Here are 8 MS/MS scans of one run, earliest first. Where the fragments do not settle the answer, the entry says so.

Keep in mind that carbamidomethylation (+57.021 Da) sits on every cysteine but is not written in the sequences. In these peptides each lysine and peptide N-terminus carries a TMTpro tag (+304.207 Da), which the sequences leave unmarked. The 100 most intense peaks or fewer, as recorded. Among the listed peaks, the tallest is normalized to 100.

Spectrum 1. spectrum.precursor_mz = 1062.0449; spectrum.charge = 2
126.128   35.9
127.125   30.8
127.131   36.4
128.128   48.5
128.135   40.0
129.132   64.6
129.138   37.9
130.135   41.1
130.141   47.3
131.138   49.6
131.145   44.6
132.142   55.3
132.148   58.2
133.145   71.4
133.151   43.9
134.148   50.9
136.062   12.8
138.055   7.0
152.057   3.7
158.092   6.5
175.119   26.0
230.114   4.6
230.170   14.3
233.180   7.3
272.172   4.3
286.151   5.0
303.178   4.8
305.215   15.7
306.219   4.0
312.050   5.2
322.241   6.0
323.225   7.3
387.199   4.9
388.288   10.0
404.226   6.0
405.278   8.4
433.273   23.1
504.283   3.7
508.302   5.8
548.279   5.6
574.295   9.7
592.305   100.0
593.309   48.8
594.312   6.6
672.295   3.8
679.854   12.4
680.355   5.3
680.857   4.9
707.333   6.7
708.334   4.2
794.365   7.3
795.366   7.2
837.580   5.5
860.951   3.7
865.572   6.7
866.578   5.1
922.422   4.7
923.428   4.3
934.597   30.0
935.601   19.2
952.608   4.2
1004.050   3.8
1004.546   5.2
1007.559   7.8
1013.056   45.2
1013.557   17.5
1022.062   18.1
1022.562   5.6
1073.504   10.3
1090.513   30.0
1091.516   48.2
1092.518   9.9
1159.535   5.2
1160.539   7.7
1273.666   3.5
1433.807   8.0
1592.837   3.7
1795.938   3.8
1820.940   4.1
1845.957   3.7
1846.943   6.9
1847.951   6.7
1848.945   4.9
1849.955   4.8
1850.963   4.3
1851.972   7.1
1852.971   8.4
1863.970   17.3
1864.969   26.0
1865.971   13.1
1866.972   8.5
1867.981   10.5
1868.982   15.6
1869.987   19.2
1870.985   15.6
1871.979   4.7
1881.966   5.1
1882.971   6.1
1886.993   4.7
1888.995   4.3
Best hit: QKS[Phospho]PAQSDSTTQR as its M+1 isotope [99%]
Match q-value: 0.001
Peak identities: 126.128: tag reporter; 127.125: tag reporter; 127.131: tag reporter; 128.128: tag reporter; 128.135: tag reporter; 129.132: tag reporter; 129.138: tag reporter; 130.135: tag reporter; 130.141: tag reporter; 131.138: tag reporter; 131.145: tag reporter; 132.142: tag reporter; 132.148: tag reporter; 133.145: tag reporter; 133.151: tag reporter; 134.148: tag reporter; 158.092: y1-NH3; 175.119: y1; 230.114: int(TQ); 286.151: y2-NH3; 303.178: y2; 305.215: whole tag; 306.219: whole tag 13C; 387.199: y3-NH3; 404.226: y3; 405.278: a1; 433.273: b1; 574.295: y5-H2O; 592.305: y5; 593.309: y5 13C; 594.312: y5 13C2; 707.333: y6; 708.334: y6 13C; 794.365: y7; 795.366: y7 13C; 837.580: a2; 865.572: b2; 866.578: b2 13C; 922.422: y8; 923.428: y8 13C; 934.597: b3-H3PO4; 935.601: b3-H3PO4 13C; 1090.513: y10; 1091.516: y10 13C; 1092.518: y10 13C2; 1159.535: y11-H3PO4; 1160.539: y11-H3PO4 13C

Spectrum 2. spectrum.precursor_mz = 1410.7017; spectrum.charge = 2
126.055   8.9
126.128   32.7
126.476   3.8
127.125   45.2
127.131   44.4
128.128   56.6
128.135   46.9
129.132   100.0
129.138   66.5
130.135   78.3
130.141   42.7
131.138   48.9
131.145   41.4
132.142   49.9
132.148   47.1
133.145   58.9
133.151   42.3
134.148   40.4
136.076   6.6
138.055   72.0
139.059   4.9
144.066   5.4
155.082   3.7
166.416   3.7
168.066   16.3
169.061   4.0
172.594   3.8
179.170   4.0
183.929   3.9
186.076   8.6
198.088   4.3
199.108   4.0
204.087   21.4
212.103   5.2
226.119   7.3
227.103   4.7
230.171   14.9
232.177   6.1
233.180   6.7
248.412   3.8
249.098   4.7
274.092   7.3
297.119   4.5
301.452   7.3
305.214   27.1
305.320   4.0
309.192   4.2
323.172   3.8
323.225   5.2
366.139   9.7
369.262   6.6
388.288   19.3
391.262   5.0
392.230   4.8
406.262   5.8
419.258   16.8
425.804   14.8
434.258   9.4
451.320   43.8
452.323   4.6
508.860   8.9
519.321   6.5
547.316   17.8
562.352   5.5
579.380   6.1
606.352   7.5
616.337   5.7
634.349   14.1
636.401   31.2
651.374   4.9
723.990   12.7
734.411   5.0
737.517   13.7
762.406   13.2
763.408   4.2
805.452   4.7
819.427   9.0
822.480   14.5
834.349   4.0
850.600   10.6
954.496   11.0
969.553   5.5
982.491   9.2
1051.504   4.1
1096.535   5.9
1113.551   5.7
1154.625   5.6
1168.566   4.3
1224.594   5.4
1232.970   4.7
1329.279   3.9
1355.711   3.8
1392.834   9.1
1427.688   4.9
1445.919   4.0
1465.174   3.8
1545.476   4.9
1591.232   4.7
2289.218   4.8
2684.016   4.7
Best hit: NQSQGYNQWQQGQFWGQK [90%]
Peak identities: 126.128: tag reporter; 127.125: tag reporter; 127.131: tag reporter; 128.128: tag reporter; 128.135: tag reporter; 129.132: tag reporter; 129.138: tag reporter; 130.135: tag reporter; 130.141: tag reporter; 131.138: tag reporter; 131.145: tag reporter; 132.142: tag reporter; 132.148: tag reporter; 133.145: tag reporter; 133.151: tag reporter; 134.148: tag reporter; 136.076: Imm-Y; 305.214: whole tag; 391.262: a1; 419.258: b1; 451.320: y1; 452.323: y1 13C; 519.321: a2; 547.316: b2; 562.352: y2-NH3; 579.380: y2; 606.352: a3; 616.337: b3-H2O; 634.349: b3; 636.401: y3; 734.411: a4; 762.406: b4; 763.408: b4 13C; 805.452: y4-NH3; 819.427: b5; 822.480: y4; 954.496: a6; 969.553: y5; 982.491: b6; 1096.535: b7; 1154.625: y7; 1224.594: b8

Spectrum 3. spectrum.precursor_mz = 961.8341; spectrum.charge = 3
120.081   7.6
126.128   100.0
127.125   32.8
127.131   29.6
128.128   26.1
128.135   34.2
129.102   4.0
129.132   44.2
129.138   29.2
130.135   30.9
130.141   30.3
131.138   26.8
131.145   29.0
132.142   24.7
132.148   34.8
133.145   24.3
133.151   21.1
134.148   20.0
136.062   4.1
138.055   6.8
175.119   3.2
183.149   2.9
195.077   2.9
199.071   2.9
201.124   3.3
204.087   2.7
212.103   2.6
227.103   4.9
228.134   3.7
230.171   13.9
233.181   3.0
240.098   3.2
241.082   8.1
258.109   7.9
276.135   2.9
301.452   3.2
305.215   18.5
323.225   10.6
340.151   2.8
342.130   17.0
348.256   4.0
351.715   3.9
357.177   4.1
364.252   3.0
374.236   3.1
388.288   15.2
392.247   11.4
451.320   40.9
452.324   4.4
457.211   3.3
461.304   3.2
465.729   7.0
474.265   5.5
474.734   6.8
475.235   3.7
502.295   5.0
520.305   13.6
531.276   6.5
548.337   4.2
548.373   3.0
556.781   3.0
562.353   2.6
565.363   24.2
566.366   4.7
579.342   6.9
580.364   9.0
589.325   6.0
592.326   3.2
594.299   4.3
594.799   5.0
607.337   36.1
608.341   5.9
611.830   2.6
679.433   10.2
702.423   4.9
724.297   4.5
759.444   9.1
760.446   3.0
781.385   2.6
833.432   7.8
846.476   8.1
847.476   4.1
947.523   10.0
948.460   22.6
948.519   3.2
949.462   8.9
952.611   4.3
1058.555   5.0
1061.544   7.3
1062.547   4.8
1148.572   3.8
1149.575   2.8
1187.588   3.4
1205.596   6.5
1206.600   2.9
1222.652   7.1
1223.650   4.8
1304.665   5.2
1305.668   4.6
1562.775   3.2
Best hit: SQSPEDLSGVQEVFQTSGHNK as its M+1 isotope [99%]
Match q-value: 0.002
Peak identities: 120.081: Imm-F; 126.128: tag reporter; 127.125: tag reporter; 127.131: tag reporter; 128.128: tag reporter; 128.135: tag reporter; 129.132: tag reporter; 129.138: tag reporter; 130.135: tag reporter; 130.141: tag reporter; 131.138: tag reporter; 131.145: tag reporter; 132.142: tag reporter; 132.148: tag reporter; 133.145: tag reporter; 133.151: tag reporter; 134.148: tag reporter; 201.124: int(LS); 227.103: int(PE); 228.134: int(VQ); 240.098: int(QE-H2O); 258.109: int(QE); 276.135: int(FQ); 305.215: whole tag; 342.130: int(PED); 351.715: y3^2; 357.177: int(VQE); 364.252: a1; 392.247: b1; 451.320: y1; 452.324: y1 13C; 474.265: y6^2; 502.295: b2-H2O; 520.305: b2; 548.337: y2-NH3; 565.363: y2; 566.366: y2 13C; 579.342: a3; 589.325: b3-H2O; 607.337: b3; 608.341: b3 13C; 611.830: y8^2; 702.423: y3; 759.444: y4; 760.446: y4 13C; 833.432: b5; 846.476: y5; 847.476: y5 13C; 947.523: y6; 948.460: b6; 948.519: y6 13C; 949.462: b6 13C; 1058.555: y7-NH3; 1061.544: b7; 1062.547: b7 13C; 1148.572: b8; 1149.575: b8 13C; 1187.588: b9-H2O; 1205.596: b9; 1206.600: b9 13C; 1222.652: y8; 1223.650: y8 13C; 1304.665: b10; 1305.668: b10 13C

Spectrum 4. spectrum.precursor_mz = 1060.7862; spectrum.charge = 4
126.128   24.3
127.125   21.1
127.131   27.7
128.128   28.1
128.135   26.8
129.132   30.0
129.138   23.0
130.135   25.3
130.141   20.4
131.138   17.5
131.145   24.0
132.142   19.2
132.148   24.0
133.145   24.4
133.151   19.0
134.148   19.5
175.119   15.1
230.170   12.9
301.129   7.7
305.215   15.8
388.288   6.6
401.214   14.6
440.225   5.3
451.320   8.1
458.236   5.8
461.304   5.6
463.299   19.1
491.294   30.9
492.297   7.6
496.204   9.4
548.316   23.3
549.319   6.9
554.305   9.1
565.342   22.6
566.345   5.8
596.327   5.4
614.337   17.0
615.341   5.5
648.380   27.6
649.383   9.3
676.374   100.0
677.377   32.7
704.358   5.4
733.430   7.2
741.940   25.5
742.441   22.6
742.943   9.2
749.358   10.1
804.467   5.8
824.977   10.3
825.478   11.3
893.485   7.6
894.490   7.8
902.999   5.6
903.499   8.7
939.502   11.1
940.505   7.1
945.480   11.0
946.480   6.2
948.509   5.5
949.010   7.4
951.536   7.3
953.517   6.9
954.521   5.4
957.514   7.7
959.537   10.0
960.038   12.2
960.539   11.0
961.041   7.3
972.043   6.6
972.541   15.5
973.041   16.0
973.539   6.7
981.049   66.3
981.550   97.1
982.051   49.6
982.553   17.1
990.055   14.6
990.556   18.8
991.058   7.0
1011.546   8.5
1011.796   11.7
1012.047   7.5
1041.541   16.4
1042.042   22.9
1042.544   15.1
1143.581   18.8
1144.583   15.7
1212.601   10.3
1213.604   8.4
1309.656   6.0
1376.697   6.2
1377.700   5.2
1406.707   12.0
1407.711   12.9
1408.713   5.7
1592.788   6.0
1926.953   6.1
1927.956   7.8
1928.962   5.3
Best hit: WGQPPSPT[Phospho]PVPRPPDADPNTPS[Phospho]PKPLEGRPER as its M+2 isotope [75%]; WGQPPSPT[Phospho]PVPRPPDADPNT[Phospho]PSPKPLEGRPER as its M+2 isotope [15%]; WGQPPS[Phospho]PTPVPRPPDADPNTPS[Phospho]PKPLEGRPER as its M+2 isotope [10%]
Same sequence; the site is what is uncertain.
Peak identities (top candidate): 126.128: tag reporter; 127.125: tag reporter; 127.131: tag reporter; 128.128: tag reporter; 128.135: tag reporter; 129.132: tag reporter; 129.138: tag reporter; 130.135: tag reporter; 130.141: tag reporter; 131.138: tag reporter; 131.145: tag reporter; 132.142: tag reporter; 132.148: tag reporter; 133.145: tag reporter; 133.151: tag reporter; 134.148: tag reporter; 175.119: y1; 305.215: whole tag; 401.214: y3; 440.225: int(EGRP); 463.299: a1; 491.294: b1; 492.297: b1 13C; 496.204: int(PPDAD); 548.316: b2; 549.319: b2 13C; 596.327: y5-H2O; 614.337: y5; 615.341: y5 13C; 648.380: a3; 649.383: a3 13C; 676.374: b3; 677.377: b3 13C; 733.430: y10-NH3^2; 741.940: y10^2; 742.441: y10^2 13C; 742.943: y10^2 13C2; 824.977: y12-H3PO4^2; 825.478: y12-H3PO4^2 13C; 939.502: b6-H2O; 940.505: b6-H2O 13C; 948.509: b15-H3PO4^2; 949.010: b15-H3PO4^2 13C; 953.517: y8; 954.521: y8 13C; 957.514: b6; 981.049: y15-H3PO4^2; 981.550: y15-H3PO4^2 13C; 982.051: y15-H3PO4^2 13C2; 982.553: y15-H3PO4^2 13C3; 1041.541: b17-H3PO4^2; 1042.042: b17-H3PO4^2 13C; 1042.544: b17-H3PO4^2 13C2; 1592.788: y25^2

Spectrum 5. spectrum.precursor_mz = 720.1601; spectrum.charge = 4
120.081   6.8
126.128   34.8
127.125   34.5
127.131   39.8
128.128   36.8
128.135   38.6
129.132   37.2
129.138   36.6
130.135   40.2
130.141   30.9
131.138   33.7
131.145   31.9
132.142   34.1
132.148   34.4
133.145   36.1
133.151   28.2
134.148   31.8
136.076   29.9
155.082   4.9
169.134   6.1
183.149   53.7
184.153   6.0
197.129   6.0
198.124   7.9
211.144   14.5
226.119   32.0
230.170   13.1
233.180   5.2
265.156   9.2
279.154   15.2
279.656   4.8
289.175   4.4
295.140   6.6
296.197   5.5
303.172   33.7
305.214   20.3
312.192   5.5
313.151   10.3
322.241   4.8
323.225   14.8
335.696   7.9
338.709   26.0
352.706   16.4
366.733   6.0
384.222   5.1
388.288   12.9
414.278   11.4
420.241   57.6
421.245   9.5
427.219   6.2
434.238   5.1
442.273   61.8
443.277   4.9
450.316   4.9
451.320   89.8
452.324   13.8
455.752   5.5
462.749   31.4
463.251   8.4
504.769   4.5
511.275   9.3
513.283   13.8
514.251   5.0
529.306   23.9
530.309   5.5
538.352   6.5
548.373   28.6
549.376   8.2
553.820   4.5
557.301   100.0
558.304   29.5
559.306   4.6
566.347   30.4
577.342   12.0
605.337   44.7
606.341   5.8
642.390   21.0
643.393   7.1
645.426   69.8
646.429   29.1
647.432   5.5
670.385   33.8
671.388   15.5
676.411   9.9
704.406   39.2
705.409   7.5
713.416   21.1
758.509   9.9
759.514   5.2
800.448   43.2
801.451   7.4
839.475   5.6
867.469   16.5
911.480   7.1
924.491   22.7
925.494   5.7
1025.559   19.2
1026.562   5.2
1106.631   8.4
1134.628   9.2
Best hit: DHIPITDSPVVVQQHM[Oxidation]LPPK as its M+2 isotope [75%]; DHIPITDSP[Oxidation]VVVQQHMLPPK as its M+2 isotope [5%]
Same sequence; the site is what is uncertain.
Peak identities (top candidate): 126.128: tag reporter; 127.125: tag reporter; 127.131: tag reporter; 128.128: tag reporter; 128.135: tag reporter; 129.132: tag reporter; 129.138: tag reporter; 130.135: tag reporter; 130.141: tag reporter; 131.138: tag reporter; 131.145: tag reporter; 132.142: tag reporter; 132.148: tag reporter; 133.145: tag reporter; 133.151: tag reporter; 134.148: tag reporter; 279.154: b2^2; 279.656: b2^2 13C; 296.197: int(PVV); 305.214: whole tag; 312.192: int(PIT); 335.696: b3^2; 384.222: b4^2; 420.241: b1; 421.245: b1 13C; 427.219: int(PITD); 451.320: y1; 452.324: y1 13C; 514.251: int(PITDS); 529.306: a2; 530.309: a2 13C; 548.373: y2; 549.376: y2 13C; 557.301: b2; 558.304: b2 13C; 559.306: b2 13C2; 642.390: a3; 643.393: a3 13C; 645.426: y3; 646.429: y3 13C; 647.432: y3 13C2; 670.385: b3; 671.388: b3 13C; 758.509: y4; 759.514: y4 13C

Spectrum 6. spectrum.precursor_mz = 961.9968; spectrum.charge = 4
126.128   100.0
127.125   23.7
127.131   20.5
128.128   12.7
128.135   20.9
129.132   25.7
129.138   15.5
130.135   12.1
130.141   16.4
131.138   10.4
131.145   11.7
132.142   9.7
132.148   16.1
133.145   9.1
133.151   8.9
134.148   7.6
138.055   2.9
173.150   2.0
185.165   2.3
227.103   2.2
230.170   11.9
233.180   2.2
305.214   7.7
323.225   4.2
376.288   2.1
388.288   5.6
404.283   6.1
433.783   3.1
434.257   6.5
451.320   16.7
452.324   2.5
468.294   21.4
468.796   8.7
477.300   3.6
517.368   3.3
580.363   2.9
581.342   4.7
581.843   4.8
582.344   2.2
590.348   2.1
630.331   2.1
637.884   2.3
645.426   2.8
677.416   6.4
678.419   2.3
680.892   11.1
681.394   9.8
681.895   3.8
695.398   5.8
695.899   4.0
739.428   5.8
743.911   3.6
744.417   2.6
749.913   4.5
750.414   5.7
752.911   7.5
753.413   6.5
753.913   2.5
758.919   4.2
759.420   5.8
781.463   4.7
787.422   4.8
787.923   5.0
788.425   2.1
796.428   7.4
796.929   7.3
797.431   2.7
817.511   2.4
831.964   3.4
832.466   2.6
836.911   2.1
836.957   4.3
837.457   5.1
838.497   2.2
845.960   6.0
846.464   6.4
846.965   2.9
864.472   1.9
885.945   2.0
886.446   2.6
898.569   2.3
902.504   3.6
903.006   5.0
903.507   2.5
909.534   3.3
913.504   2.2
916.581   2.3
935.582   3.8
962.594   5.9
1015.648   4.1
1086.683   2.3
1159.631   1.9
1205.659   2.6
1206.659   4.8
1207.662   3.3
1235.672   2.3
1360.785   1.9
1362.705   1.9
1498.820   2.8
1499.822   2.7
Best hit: EKS[Phospho]PEIDDSVIVIDSS[Phospho]PTSIREPEK as its M+2 isotope [85%]; EKS[Phospho]PEIDDSVIVIDS[Phospho]SPTSIREPEK as its M+2 isotope [15%]
Same sequence; the site is what is uncertain.
Peak identities (top candidate): 126.128: tag reporter; 127.125: tag reporter; 127.131: tag reporter; 128.128: tag reporter; 128.135: tag reporter; 129.132: tag reporter; 129.138: tag reporter; 130.135: tag reporter; 130.141: tag reporter; 131.138: tag reporter; 131.145: tag reporter; 132.142: tag reporter; 132.148: tag reporter; 133.145: tag reporter; 133.151: tag reporter; 134.148: tag reporter; 305.214: whole tag; 433.783: b2^2; 434.257: b1; 451.320: y1; 452.324: y1 13C; 468.294: b3-H3PO4^2; 468.796: b3-H3PO4^2 13C; 580.363: y2; 581.342: b5-H3PO4^2; 581.843: y7^2; 582.344: y7^2 13C; 630.331: b5^2; 637.884: b6-H3PO4^2; 677.416: y3; 678.419: y3 13C; 680.892: y9^2; 681.394: y9^2 13C; 681.895: y9^2 13C2; 695.398: b7-H3PO4^2; 695.899: b7-H3PO4^2 13C; 752.911: b8-H3PO4^2; 753.413: b8-H3PO4^2 13C; 753.913: b8-H3PO4^2 13C2; 758.919: y11-H3PO4^2; 759.420: y11-H3PO4^2 13C; 796.428: b9-H3PO4^2; 796.929: b9-H3PO4^2 13C; 797.431: b9-H3PO4^2 13C2; 845.960: b10-H3PO4^2; 846.464: b10-H3PO4^2 13C; 846.965: b10-H3PO4^2 13C2; 885.945: b10-H2O^2; 886.446: b10-H2O^2 13C; 902.504: b11-H3PO4^2; 903.006: b11-H3PO4^2 13C; 903.507: b11-H3PO4^2 13C2; 935.582: b3-H3PO4; 1360.785: y9

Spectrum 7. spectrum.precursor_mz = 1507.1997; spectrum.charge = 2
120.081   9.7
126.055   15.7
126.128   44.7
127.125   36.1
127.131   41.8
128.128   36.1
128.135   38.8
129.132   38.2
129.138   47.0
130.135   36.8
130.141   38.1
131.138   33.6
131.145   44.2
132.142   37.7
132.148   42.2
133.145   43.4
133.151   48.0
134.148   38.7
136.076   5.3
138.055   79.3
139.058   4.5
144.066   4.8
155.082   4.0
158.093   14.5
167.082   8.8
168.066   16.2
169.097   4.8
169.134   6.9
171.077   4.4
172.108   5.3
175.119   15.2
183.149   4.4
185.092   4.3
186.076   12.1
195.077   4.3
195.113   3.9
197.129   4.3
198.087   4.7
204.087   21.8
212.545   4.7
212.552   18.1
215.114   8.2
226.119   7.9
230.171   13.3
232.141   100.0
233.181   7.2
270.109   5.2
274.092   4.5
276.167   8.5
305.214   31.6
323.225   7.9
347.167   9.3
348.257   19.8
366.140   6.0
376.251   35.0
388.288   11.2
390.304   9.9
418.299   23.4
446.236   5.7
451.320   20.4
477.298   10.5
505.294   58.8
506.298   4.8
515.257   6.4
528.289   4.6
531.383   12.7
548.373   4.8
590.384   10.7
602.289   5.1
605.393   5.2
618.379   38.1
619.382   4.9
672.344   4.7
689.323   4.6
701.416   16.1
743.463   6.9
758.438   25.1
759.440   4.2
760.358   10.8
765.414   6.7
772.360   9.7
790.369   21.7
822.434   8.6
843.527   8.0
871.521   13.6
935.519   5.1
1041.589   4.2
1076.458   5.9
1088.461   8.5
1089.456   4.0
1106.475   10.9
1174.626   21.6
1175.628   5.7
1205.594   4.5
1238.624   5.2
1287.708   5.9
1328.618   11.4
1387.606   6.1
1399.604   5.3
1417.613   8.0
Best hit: AELM[Oxidation]GISTDIFPVDNSDTSSS[Phospho]VDGR [80%]; AELM[Oxidation]GISTDIFPVDNSDTSS[Phospho]SVDGR [5%]
Same sequence; the site is what is uncertain.
Peak identities (top candidate): 120.081: Imm-F; 126.128: tag reporter; 127.125: tag reporter; 127.131: tag reporter; 128.128: tag reporter; 128.135: tag reporter; 129.132: tag reporter; 129.138: tag reporter; 130.135: tag reporter; 130.141: tag reporter; 131.138: tag reporter; 131.145: tag reporter; 132.142: tag reporter; 132.148: tag reporter; 133.145: tag reporter; 133.151: tag reporter; 134.148: tag reporter; 158.093: y1-NH3; 175.119: y1; 215.114: y2-NH3; 232.141: y2; 305.214: whole tag; 347.167: y3; 348.257: a1; 376.251: b1; 446.236: y4; 477.298: a2; 505.294: b2; 506.298: b2 13C; 515.257: y5-H3PO4; 590.384: a3; 602.289: y6-H3PO4; 618.379: b3; 619.382: b3 13C; 689.323: y7-H3PO4; 701.416: b4-CH4SO; 758.438: b5-CH4SO; 759.440: b5-CH4SO 13C; 765.414: b4; 790.369: y8-H3PO4; 822.434: b5; 871.521: b6-CH4SO; 935.519: b6; 1106.475: y11-H3PO4; 1174.626: b9-CH4SO; 1175.628: b9-CH4SO 13C; 1238.624: b9; 1287.708: b10-CH4SO; 1417.613: y14-H3PO4

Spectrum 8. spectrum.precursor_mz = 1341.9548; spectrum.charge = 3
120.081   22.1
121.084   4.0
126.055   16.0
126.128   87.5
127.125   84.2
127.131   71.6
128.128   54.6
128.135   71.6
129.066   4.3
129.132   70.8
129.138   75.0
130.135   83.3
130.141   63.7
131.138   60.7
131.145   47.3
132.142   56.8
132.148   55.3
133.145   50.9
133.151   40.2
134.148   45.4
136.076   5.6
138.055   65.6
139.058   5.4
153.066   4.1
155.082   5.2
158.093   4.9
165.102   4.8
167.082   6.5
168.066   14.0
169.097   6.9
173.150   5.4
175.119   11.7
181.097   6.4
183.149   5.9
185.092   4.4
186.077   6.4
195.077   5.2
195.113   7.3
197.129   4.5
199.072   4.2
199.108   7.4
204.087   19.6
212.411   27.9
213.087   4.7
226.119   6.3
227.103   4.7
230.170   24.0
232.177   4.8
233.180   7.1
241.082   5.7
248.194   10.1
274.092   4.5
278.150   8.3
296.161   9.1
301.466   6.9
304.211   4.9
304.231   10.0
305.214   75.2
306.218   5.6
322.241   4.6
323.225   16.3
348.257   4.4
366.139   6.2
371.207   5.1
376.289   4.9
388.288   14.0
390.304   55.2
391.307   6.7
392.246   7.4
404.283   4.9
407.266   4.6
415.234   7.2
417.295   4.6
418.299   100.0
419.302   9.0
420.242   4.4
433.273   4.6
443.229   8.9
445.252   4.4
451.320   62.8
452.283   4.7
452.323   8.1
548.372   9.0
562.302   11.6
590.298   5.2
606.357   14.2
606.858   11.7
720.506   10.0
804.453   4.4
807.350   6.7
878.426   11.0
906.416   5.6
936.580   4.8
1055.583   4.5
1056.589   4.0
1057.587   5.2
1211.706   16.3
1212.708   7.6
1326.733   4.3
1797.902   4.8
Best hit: LPPT[Phospho]FFCGVCSDTDEDNGNGEDFQSELRK as its M+1 isotope [80%]; LPPTFFCGVCS[Phospho]DTDEDNGNGEDFQSELRK as its M+1 isotope [5%]
Same sequence; the site is what is uncertain.
Peak identities (top candidate): 120.081: Imm-F; 121.084: Imm-F 13C; 126.128: tag reporter; 127.125: tag reporter; 127.131: tag reporter; 128.128: tag reporter; 128.135: tag reporter; 129.132: tag reporter; 129.138: tag reporter; 130.135: tag reporter; 130.141: tag reporter; 131.138: tag reporter; 131.145: tag reporter; 132.142: tag reporter; 132.148: tag reporter; 133.145: tag reporter; 133.151: tag reporter; 134.148: tag reporter; 304.211: y2^2; 305.214: whole tag; 306.218: whole tag 13C; 390.304: a1; 391.307: a1 13C; 418.299: b1; 419.302: b1 13C; 451.320: y1; 452.323: y1 13C; 606.357: y7^2; 606.858: y7^2 13C; 720.506: y3; 936.580: y5; 1211.706: y7; 1212.708: y7 13C; 1326.733: y8; 1797.902: y13

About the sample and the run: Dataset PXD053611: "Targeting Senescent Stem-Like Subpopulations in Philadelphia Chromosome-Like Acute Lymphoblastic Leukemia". The sample was obtained from Mus musculus. The study looks for mechanisms of therapeutic escape in CRLF2-rearranged Ph-like acute lymphoblastic leukemia patient-derived xenografts treated in vivo with the JAK inhibitor ruxolitinib. Leukemia cells harvested at five treatment timepoints from two xenograft models were combined in one TMT16 phosphoproteomics pool. The pool was fractionated, and each run is one fraction. Experimental condition: run type: fraction series; material: leukemia cells from xenograft; health: CRLF2-rearranged Ph-like B-cell acute lymphoblastic leukemia; treatment: ruxolitinib in vivo; extract: TiO2 phosphopeptide enrichment; mixed channels: ruxolitinib 0, 3, 7, 28, 56 days in two xenograft models; fraction: 20. The peptides result from digestion with trypsin. Fragmentation was carried out by HCD, with Q Exactive HF as the instrument.